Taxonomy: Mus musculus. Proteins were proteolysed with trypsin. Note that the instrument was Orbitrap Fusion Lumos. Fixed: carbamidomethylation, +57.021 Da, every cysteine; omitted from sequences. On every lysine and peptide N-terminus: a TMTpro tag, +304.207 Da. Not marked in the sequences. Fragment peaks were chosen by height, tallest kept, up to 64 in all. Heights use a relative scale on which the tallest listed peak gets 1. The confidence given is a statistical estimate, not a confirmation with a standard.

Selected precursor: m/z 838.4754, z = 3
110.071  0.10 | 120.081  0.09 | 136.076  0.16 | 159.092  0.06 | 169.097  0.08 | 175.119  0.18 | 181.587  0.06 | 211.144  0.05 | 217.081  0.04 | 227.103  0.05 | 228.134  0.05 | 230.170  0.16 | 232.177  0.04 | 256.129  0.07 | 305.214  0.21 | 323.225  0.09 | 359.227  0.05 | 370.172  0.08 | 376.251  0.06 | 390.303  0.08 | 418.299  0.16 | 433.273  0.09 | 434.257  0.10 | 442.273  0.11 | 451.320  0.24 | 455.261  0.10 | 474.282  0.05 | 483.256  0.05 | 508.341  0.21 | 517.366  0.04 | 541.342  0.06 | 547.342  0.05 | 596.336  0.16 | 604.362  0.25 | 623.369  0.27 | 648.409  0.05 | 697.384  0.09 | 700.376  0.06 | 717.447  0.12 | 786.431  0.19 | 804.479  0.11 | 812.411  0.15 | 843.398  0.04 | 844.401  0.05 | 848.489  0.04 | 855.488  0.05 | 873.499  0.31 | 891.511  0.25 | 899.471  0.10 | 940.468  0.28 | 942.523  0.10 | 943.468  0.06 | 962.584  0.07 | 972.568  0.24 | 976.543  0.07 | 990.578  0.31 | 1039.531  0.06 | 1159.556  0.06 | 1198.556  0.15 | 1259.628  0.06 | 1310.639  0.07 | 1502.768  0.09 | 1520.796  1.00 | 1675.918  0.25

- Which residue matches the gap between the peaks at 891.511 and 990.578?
  For a gap of 99.067, the match is valine (V), with residue mass 99.068.

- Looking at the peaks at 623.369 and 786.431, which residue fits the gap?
  The residue mass of tyrosine (Y) is 163.063, which matches the gap of 163.062.

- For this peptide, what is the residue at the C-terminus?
  Lysine, written K.

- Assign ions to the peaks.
  136.076 immonium Y
228.134 int GGL
256.129 int PAS
305.214 intact tag
370.172 int PASGG
434.257 b1
451.320 y1
483.256 int PASGGL
508.341 y2
547.342 b2
604.362 b3
623.369 y3
717.447 b4
786.431 y4
804.479 b5
873.499 b6-H2O
891.511 b6
942.523 y6
962.584 a7
972.568 b7-H2O
990.578 b7

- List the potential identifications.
  ELGLSSVPASGGLVGVYN[Deamidated]GK (99%)

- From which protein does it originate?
  Prenylcysteine oxidase 1 (Pcyox1, Q9CQF9), residues 105 to 124.

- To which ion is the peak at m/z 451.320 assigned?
  The peak at m/z 451.320 is assigned to y1, which represents the last residue (K), charge 1+.

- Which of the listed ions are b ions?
  b1, b2, b3, b4, b5, b6 and b7.

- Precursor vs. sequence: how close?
  By calculation the m/z is 838.4751, which means an error of +0.4 ppm.